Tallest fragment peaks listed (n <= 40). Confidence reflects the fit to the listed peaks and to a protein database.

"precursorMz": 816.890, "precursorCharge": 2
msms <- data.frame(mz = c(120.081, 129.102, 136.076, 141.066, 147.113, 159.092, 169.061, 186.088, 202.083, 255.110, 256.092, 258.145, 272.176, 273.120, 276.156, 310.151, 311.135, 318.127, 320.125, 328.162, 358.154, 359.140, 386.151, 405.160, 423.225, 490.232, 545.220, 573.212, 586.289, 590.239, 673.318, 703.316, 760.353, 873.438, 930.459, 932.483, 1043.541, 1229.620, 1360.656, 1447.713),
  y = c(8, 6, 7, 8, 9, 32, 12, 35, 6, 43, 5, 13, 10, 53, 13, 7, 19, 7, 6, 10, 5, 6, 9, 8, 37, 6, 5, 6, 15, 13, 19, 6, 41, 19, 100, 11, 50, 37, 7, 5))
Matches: {"ANSMWLGLSSYFEK": "99%"}
Mods: none
Molecular formula: C75H109N17O22S
Monoisotopic mass: 1631.7654 Da
Matched intensity: 87%
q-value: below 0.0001
Neutral mass: 1631.765 Da
Assigned peaks: {"F immonium": 120.081, "y1-H2O": 129.102, "Y immonium": 136.076, "y1": 147.113, "W immonium": 159.092, "b2-NH3": 169.061, "b2": 186.088, "NS internal": 202.083, "b3-H2O": 255.110, "b3-NH3": 256.092, "y2-H2O": 258.145, "b3": 273.120, "y2": 276.156, "MW internal": 318.127, "b4-H2O": 386.151, "SMW internal": 405.160, "y3": 423.225, "b5-NH3": 573.212, "y4": 586.289, "b5": 590.239, "y5": 673.318, "b6": 703.316, "b7": 760.353, "b8": 873.438, "y8": 930.459, "y9": 1043.541, "y10": 1229.620, "y11": 1360.656, "y12": 1447.713}

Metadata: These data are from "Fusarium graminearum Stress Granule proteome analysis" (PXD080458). This sample is of Fusarium graminearum origin. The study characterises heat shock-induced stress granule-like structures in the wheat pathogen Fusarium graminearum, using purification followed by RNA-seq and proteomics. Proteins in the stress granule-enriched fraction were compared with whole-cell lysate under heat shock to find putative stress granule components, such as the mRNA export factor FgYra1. Conditions of this sample: extract: stress granule-enriched fraction. Protease: trypsin. Source instrument: Q Exactive.